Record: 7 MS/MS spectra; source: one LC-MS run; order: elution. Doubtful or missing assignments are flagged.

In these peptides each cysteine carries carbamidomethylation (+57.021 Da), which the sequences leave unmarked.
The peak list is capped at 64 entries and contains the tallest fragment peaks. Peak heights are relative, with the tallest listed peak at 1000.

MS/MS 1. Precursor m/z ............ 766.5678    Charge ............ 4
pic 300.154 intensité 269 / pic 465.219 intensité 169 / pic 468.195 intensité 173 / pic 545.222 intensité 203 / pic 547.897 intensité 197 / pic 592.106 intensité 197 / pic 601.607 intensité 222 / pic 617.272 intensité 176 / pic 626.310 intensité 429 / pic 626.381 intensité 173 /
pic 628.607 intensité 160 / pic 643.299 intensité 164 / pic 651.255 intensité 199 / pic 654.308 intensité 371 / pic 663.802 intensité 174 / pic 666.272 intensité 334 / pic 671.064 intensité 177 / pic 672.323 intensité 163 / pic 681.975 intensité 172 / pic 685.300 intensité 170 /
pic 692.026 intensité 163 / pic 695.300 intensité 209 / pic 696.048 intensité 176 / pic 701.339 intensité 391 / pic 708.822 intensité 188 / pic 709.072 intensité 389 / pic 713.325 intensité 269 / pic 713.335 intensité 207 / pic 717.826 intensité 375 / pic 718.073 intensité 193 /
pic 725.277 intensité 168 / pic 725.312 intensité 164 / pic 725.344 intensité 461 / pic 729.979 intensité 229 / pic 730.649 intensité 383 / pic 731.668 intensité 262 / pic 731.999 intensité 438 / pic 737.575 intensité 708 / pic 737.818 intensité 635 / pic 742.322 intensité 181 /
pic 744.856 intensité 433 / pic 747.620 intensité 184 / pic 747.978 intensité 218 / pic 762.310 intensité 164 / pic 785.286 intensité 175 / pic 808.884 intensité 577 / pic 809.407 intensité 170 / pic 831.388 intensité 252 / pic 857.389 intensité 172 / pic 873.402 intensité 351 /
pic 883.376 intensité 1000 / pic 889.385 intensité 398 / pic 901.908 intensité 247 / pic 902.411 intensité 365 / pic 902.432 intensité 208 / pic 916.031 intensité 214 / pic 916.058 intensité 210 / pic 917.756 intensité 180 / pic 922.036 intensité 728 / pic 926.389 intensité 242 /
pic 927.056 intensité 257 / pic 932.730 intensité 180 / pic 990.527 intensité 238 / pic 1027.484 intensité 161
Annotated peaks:
* 626.310 = y5
* 990.527 = y9
* 672.323 = y12^2 +SEH
* 808.884 = y15^2 +ESG
* 873.402 = y16^2 +E
* 901.908 = y17^2 +G
* 601.607 = y17^3
* 922.036 = y26^3
* 300.154 = b3 +VAE
* 654.308 = b7
* 725.344 = b8 +A
* 762.310 = p-NH3^4
* 902.411 = y17^2 isotope
Ranked matches: {"VAEPGAEATS[+79.9663]S[+79.9663]TGEESGSEHPPAVPMHNK": 0.50, "VAEPGAEATS[+79.9663]ST[+79.9663]GEESGSEHPPAVPMHNK": 0.10, "VAEPGAEATSS[+79.9663]T[+79.9663]GEESGSEHPPAVPMHNK": 0.10, "VAEPGAEAT[+79.9663]SS[+79.9663]TGEESGSEHPPAVPMHNK": 0.05, "other": 0.25}
The fragments leave the site open.

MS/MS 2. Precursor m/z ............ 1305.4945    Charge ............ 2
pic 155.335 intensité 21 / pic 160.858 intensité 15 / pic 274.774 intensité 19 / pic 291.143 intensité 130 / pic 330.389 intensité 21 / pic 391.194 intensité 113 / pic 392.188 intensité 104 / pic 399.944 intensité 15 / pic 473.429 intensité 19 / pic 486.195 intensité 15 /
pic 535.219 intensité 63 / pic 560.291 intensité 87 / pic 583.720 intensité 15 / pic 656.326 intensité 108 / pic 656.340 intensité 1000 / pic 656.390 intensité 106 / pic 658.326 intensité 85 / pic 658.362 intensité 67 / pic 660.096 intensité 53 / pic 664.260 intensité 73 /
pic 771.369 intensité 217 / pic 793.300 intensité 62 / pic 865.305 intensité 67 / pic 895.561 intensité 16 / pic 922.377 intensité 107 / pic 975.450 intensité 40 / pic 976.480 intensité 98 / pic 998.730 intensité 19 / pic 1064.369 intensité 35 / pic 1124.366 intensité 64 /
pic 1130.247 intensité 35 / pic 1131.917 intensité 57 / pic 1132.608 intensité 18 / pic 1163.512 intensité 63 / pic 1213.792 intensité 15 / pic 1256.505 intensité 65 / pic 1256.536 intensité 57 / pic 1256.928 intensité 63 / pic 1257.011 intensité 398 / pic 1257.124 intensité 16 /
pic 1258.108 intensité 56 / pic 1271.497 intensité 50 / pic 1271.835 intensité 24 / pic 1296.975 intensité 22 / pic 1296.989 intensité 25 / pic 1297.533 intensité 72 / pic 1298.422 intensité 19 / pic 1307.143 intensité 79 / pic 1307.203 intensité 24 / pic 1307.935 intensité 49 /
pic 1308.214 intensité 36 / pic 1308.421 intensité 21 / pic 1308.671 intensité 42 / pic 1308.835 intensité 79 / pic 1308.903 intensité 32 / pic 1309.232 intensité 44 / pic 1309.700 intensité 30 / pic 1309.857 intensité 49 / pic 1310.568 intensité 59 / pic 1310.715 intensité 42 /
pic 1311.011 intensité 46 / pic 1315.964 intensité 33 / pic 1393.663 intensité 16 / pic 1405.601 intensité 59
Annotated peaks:
* 391.194 = y3 +TDR
* 656.340 = y6 +PPA
* 771.369 = y7 +D
* 975.450 = y9 +GF
* 1271.497 = y11 +S[+79.9663]E
* 535.219 = b5
* 664.260 = b6 +E
* 793.300 = b7 +E
* 1256.505 = p-H3PO4^2
* 1296.975 = p-NH3^2
Ranked matches: {"NYAGEEEEEGSGSS[+79.9663]EGFDPPATDR": 0.80, "NYAGEEEEEGSGS[+79.9663]SEGFDPPATDR": 0.05, "other": 0.15}
The fragments leave the site open.
Protein: Y-box-binding protein 3 (YBX3, P16989); Organism: Homo sapiens

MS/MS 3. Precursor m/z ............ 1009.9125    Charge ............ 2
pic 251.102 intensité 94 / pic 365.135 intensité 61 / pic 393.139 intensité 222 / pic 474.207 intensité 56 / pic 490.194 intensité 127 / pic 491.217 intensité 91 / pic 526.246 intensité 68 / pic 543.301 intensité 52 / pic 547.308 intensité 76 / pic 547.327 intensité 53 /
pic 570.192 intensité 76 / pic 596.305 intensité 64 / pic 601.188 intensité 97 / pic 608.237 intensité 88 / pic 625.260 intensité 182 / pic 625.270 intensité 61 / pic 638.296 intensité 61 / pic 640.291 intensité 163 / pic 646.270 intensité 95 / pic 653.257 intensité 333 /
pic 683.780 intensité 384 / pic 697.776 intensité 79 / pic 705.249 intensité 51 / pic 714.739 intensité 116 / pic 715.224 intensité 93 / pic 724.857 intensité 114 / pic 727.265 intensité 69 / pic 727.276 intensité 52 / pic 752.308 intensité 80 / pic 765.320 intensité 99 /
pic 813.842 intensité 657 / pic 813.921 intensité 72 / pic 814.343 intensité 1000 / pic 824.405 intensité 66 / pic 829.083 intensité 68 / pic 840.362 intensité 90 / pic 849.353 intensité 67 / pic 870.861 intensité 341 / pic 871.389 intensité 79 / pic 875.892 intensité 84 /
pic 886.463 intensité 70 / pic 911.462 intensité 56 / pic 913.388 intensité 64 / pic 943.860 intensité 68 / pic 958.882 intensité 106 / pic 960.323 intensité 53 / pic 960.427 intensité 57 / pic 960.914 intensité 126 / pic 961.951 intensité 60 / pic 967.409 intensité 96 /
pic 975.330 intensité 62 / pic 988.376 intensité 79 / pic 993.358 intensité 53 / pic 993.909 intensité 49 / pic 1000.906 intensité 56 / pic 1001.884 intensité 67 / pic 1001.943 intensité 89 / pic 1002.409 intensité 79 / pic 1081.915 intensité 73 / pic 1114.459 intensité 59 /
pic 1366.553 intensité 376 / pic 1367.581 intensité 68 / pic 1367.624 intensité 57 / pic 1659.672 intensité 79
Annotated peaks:
* 526.246 = y4
* 640.291 = y5 +N
* 824.405 = y7 +AI
* 1366.553 = y11
* 683.780 = y11^2
* 765.320 = y12^2 +Y
* 813.842 = y13^2 +P
* 870.861 = y14^2 +N
* 393.139 = b3 +DYN
* 490.194 = b4 +P
* 653.257 = b5 +Y
* 975.330 = b7-H2O
* 251.102 = a2
* 625.260 = a5
* 960.914 = p-H3PO4^2
* 1000.906 = p-H2O^2
* 727.265 = PY[+79.9663]SDAI internal
* 814.343 = y13^2 isotope
Ranked matches: {"DYNPYPY[+79.9663]SDAINTYDK": 0.99}
Calculated mass: 2017.7983 Da; Backbone bonds with an ion: 7 of 15; Protein: CLIP-associating protein 1 (CLASP1, Q7Z460); Organism: Homo sapiens

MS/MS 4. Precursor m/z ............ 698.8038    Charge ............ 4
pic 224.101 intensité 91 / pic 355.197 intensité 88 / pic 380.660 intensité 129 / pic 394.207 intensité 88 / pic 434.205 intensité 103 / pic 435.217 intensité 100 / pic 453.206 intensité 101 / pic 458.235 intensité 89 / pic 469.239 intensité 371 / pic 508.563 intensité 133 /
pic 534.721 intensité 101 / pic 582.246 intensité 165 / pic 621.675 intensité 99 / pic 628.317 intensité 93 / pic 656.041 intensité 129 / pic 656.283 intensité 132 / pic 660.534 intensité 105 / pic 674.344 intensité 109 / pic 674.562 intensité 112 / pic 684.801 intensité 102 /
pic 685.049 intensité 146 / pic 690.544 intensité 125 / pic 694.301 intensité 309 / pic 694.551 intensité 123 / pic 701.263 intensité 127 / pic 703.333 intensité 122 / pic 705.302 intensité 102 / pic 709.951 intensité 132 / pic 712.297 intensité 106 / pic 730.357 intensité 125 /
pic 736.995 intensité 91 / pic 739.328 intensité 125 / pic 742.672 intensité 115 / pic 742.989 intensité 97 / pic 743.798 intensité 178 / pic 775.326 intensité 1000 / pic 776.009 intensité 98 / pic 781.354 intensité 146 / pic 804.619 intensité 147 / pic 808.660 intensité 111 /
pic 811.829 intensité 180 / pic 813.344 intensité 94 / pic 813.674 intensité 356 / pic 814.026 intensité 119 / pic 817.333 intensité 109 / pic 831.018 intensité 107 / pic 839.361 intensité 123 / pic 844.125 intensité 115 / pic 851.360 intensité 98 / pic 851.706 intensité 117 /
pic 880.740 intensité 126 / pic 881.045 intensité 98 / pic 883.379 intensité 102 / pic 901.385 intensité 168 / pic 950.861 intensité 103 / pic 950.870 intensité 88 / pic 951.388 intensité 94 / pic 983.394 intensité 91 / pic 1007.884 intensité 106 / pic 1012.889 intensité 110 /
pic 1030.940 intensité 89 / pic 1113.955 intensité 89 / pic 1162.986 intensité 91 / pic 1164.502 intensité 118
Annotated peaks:
* 453.206 = y3 +YDR
* 380.660 = y6^2 +SGY
* 1007.884 = y16^2
* 709.951 = y17^3 +L
* 1113.955 = y18^2 +V
* 775.326 = y19^3 +P
* 813.344 = y20^3 +N
* 355.197 = b4
* 469.239 = b5 +N
* 224.101 = b3-H2O
* 694.301 = p-H2O^4
* 694.551 = p-NH3^4
Ranked matches: {"GPSLNPVLDY[+79.9663]DHGSRSQESGYYDR": 0.30, "GPSLNPVLDYDHGSRSQESGY[+79.9663]YDR": 0.25, "GPSLNPVLDYDHGSRSQES[+79.9663]GYYDR": 0.15, "other": 0.30}
The fragments leave the site open.

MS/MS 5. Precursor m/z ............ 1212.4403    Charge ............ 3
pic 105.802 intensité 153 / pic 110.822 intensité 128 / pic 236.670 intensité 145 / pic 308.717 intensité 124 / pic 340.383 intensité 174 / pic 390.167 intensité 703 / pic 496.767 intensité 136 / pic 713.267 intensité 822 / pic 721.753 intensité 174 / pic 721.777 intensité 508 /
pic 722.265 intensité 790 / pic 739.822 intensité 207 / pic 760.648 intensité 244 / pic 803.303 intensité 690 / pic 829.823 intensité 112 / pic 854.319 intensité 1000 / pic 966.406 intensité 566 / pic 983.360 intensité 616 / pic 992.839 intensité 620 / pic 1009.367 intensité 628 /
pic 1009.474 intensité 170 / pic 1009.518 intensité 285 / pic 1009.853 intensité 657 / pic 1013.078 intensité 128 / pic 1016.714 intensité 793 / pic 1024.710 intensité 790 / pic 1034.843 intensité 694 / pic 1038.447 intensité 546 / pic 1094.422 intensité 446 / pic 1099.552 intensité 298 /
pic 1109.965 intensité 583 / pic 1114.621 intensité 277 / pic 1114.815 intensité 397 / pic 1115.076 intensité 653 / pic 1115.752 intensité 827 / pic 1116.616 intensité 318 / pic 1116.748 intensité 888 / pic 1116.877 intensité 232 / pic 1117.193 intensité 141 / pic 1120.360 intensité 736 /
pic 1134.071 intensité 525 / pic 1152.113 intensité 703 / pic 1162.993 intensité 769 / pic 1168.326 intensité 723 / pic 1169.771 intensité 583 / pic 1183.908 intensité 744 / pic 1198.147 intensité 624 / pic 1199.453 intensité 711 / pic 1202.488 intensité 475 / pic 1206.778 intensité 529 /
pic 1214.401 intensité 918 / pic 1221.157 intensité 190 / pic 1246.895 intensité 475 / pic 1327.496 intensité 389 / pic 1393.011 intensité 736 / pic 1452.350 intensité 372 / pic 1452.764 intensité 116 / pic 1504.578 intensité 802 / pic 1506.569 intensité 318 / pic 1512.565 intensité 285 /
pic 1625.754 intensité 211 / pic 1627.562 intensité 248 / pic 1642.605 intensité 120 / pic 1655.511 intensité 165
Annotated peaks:
* 721.777 = y12^2
* 803.303 = y13^2 +Y
* 1115.076 = y28^3
* 390.167 = b3 +[+42.0106]-SYP
* 854.319 = b7
* 983.360 = b8 +E
* 1199.453 = b10 +SE
* 713.267 = y12-NH3^2
* 829.823 = y14-H2O^2
* 1206.778 = p-NH3^3
Ranked matches: {"[+42.0106]-SYPADDYESEAAY[+79.9663]DPYAYPSDY[+79.9663]DMHTGDPK": 0.25, "[+42.0106]-SYPADDYESEAAYDPY[+79.9663]AYPSDY[+79.9663]DMHTGDPK": 0.15, "[+42.0106]-SYPADDYESEAAYDPYAY[+79.9663]PSDY[+79.9663]DMHTGDPK": 0.05, "other": 0.55}
The fragments leave the site open.

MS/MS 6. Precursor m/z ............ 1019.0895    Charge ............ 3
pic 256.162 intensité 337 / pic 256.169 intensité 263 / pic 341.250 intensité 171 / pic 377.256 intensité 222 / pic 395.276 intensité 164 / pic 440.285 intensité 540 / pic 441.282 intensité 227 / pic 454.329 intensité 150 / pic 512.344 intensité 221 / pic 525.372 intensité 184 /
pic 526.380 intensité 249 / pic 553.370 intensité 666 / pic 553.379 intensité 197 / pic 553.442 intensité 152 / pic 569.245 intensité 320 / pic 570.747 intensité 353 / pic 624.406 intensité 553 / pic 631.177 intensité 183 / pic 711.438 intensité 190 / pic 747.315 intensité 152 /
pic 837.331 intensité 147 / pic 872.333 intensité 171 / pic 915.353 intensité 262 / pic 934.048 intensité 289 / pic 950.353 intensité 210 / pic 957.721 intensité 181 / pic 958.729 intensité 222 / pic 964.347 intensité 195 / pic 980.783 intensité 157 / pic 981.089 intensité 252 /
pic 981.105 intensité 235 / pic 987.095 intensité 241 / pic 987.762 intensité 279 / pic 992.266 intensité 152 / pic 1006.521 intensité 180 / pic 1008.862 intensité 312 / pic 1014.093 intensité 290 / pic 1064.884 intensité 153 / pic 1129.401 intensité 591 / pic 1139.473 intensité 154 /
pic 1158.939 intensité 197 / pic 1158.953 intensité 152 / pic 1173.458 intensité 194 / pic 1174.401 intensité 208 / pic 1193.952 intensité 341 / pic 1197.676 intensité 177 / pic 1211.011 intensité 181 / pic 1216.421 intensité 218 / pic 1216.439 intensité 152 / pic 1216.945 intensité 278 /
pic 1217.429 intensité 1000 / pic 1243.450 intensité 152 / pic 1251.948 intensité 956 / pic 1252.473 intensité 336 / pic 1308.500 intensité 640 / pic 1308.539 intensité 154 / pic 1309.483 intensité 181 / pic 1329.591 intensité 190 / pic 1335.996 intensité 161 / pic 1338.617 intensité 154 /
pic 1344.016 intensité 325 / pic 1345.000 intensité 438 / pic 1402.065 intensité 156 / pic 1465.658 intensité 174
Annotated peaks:
* 837.331 = y13^2
* 964.347 = y15^2 +SS[+79.9663]
* 1064.884 = y17^2 +NS
* 1129.401 = y18^2 +E
* 1216.439 = y20^2 +SS
* 1251.948 = y21^2 +A
* 1308.500 = y22^2 +L
* 1344.016 = y23^2 +A
* 957.721 = y25^3 +AL
* 256.169 = b3 +LAA
* 440.285 = b5 +LA
* 553.370 = b6 +L
* 624.406 = b7 +A
* 711.438 = b8 +S
* 915.353 = y15-H3PO4^2
* 1243.450 = y21-NH3^2
* 1465.658 = b15-H2O
* 1216.945 = y20^2 isotope
Ranked matches: {"LAALALASSENSSS[+79.9663]TPEECEEMS[+79.9663]EKPK": 0.20, "LAALALASSENSSS[+79.9663]T[+79.9663]PEECEEMSEKPK": 0.20, "LAALALASSENSSST[+79.9663]PEECEEMS[+79.9663]EKPK": 0.15, "LAALALASSENSS[+79.9663]STPEECEEMS[+79.9663]EKPK": 0.15, "other": 0.30}
The fragments leave the site open.

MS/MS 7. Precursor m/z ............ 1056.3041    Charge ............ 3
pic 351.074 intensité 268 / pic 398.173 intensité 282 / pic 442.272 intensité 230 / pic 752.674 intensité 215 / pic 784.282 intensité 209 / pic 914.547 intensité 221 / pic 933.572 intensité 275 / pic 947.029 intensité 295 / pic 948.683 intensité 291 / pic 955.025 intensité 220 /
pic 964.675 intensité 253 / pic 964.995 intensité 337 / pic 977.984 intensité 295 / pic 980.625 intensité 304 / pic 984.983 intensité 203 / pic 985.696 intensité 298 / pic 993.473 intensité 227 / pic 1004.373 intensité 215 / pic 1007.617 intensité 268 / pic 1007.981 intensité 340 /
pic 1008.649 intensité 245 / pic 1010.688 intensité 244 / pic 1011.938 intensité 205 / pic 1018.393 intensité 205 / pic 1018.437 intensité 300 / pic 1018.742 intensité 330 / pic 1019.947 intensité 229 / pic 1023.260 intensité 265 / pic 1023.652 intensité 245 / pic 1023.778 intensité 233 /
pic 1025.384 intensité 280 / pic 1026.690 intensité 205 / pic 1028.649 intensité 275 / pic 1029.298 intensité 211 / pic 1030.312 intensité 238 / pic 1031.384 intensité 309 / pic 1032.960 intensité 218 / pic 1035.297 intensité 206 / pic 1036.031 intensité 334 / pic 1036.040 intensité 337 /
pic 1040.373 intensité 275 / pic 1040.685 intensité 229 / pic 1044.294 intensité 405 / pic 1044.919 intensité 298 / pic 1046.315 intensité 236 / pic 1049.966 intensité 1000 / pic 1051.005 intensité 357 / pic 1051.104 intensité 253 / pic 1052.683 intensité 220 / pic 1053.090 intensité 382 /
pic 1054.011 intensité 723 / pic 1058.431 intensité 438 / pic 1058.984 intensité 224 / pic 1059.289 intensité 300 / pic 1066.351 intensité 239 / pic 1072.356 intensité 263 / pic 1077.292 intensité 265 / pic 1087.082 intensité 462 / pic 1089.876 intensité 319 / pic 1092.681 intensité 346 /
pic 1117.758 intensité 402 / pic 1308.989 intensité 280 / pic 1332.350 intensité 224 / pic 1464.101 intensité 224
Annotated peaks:
* 442.272 = b4
* 1008.649 = b10
* 1023.652 = b21^2
Ranked matches: {"RLTAGLIAVIVVVVVALVAGMAVLVIT[+79.9663]NRR": 0.30, "RLT[+79.9663]AGLIAVIVVVVVALVAGMAVLVITNRR": 0.15, "other": 0.55}
The fragments leave the site open.

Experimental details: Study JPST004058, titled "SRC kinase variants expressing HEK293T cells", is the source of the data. The sample was obtained from Homo sapiens. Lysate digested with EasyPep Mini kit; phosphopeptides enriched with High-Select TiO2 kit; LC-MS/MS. Recorded for this sample: strain: HEK293T; material: cell lysate; extract: TiO2 phosphopeptide enrichment. Protein cleavage by trypsin.